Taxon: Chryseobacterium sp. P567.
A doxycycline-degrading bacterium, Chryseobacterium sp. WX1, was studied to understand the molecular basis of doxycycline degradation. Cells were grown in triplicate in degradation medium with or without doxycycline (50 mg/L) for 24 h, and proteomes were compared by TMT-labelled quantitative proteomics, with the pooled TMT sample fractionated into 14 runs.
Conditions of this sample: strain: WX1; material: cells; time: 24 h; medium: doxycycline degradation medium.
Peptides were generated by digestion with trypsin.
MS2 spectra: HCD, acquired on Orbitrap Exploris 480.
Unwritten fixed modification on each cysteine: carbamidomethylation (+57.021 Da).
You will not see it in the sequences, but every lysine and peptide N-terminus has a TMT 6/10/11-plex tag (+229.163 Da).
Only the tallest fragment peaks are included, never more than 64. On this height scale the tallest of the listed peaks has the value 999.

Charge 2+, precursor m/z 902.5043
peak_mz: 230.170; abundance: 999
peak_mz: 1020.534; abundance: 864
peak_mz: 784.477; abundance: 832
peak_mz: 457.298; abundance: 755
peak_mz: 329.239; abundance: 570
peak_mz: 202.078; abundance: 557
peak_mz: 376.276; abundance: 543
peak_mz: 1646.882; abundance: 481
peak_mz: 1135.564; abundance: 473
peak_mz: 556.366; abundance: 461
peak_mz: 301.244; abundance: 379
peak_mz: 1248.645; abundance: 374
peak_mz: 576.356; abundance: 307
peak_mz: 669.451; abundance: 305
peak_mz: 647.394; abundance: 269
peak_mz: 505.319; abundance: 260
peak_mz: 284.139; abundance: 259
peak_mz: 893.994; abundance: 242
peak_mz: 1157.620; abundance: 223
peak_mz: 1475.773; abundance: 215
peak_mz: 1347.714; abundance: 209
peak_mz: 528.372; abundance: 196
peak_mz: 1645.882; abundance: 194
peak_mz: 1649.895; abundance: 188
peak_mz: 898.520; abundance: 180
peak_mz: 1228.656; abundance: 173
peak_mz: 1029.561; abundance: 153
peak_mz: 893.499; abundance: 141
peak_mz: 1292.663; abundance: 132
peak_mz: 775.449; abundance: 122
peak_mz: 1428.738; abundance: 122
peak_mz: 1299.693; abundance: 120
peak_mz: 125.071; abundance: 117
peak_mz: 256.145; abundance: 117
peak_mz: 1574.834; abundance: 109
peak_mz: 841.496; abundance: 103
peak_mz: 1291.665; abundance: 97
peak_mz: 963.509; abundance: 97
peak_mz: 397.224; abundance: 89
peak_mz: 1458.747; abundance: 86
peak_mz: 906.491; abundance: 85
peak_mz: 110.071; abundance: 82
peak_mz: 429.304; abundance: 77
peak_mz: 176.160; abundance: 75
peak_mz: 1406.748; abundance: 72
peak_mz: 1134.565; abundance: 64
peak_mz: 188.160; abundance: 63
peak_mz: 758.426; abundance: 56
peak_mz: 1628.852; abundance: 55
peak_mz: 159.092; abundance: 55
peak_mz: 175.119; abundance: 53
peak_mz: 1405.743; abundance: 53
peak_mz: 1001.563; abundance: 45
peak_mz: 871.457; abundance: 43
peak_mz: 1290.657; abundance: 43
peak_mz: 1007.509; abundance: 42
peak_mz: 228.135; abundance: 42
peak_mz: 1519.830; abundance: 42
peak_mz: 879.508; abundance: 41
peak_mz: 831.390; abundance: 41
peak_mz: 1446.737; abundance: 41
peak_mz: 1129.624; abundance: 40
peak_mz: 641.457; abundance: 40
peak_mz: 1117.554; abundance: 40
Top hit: VQVLDGGMQAAEK [0.99]
Modifications: only the fixed ones; Chemical formula: C72[13C]8H136N18[15N]2O24S; Theoretical neutral mass: 1802.9966 Da; Share of listed intensity explained: 76%; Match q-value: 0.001; Observed mass: 1802.994 Da
Peak assignments:
376.28: y1 +K
505.32: y2 +E
576.36: y3 +A
647.39: y4 +A
775.45: y5 +Q
906.49: y6 +M
963.51: y7 +G
1020.53: y8 +G
1135.56: y9 +D
1248.65: y10 +L
1347.71: y11 +V
1475.77: y12 +Q
329.24: b1 +V
457.30: b2 +Q
556.37: b3 +V
669.45: b4 +L
784.48: b5 +D
841.50: b6 +G
898.52: b7 +G
1029.56: b8 +M
1157.62: b9 +Q
1228.66: b10 +A
1299.69: b11 +A
1428.74: b12 +E
758.43: y5-NH3
1117.55: y9-H2O
1458.75: y12-NH3
301.24: a1
429.30: a2
528.37: a3
641.46: a4
1001.56: a8
1129.62: a9
893.50: parent-H2O++
893.99: parent-NH3++
228.14: QV internal
230.17: cleaved tag